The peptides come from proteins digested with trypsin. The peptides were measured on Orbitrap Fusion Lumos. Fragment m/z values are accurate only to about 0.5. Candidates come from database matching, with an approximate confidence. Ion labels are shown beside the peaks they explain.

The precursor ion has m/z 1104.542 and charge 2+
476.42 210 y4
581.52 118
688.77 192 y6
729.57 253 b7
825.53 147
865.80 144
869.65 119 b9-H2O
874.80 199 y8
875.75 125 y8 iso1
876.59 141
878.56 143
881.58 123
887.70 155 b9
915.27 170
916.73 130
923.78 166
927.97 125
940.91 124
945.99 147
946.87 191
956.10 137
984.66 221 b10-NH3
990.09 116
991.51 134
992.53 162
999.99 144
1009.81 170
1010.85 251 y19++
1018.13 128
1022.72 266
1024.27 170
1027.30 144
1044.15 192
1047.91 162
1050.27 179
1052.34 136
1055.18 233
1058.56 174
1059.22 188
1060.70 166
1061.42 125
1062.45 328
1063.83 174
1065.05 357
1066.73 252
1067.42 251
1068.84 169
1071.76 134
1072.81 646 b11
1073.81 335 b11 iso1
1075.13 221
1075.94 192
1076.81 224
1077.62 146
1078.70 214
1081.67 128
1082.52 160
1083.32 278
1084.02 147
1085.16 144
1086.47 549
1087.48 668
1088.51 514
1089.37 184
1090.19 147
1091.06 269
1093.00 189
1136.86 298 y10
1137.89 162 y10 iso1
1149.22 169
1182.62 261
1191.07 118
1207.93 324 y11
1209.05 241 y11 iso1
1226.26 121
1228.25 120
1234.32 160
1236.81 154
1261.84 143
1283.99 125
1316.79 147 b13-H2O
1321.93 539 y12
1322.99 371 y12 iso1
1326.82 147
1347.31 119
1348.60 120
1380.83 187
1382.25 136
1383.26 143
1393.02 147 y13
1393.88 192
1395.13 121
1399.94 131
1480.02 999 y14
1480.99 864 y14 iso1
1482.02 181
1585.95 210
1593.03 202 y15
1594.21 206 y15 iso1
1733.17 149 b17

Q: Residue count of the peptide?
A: A total of 21 residues.

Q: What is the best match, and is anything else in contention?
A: TSLADQISANADM[Oxidation]GEVIETVK
Est. probability: 99%

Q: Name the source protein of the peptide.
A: W2 domain-containing protein (SELMODRAFT_162293, D8T9V7), residues 258 to 278 (shared; other genes: 1).